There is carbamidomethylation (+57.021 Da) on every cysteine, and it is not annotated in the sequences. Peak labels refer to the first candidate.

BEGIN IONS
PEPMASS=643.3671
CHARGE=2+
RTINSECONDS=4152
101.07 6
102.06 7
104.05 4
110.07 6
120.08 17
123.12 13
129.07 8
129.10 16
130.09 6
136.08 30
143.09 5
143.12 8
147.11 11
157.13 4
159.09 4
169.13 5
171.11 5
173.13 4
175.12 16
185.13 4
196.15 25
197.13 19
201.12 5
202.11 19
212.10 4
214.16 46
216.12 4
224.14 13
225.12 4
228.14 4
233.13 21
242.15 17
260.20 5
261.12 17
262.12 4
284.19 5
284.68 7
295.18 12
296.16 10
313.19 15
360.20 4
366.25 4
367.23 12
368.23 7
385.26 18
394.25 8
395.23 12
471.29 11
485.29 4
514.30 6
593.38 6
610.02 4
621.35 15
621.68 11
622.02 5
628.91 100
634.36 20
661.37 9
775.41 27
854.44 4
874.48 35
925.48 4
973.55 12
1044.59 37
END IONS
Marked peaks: 175.12 -> y(1) | 385.26 -> y(3) | 514.30 -> y(4) | 661.37 -> y(5) | 775.41 -> y(6) | 874.48 -> y(7) | 973.55 -> y(8) | 1044.59 -> y(9) | 242.15 -> b(2) | 313.19 -> b(3) | 368.23 -> y(3)-NH3 | 224.14 -> b(2)-H2O | 225.12 -> b(2)-NH3 | 295.18 -> b(3)-H2O | 296.16 -> b(3)-NH3 | 394.25 -> b(4)-H2O | 395.23 -> b(4)-NH3 | 101.07 -> a(1) | 214.16 -> a(2) | 634.36 -> prec-H2O++ | 143.12 -> internal-AV-CO | 157.13 -> internal-IA-CO | 171.11 -> internal-AV | 185.13 -> internal-IA | 102.06 -> E immonium | 120.08 -> F immonium
Candidate: QIAVVNFEPLR - 99%
Modifications: none
Theoretical neutral mass: 1284.7190 Da
Precursor error: +0.5 ppm
Intensity explained: 47%
Backbone bonds with an ion: 8 of 10
Neutral mass: 1284.720 Da
Stretches of unproven order: Q1-I2, P9-L10

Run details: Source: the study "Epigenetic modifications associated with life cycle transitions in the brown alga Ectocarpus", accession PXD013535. Species of origin: Ectocarpus siliculosus. Recorded for this sample: strain: Ec32; material: histones from isolated nuclei; extract: acid-extracted histones, SDS-PAGE gel band, protease digest. Proteolysis was carried out with trypsin. The spectra come from Q Exactive HF-X, and fragmentation was by HCD.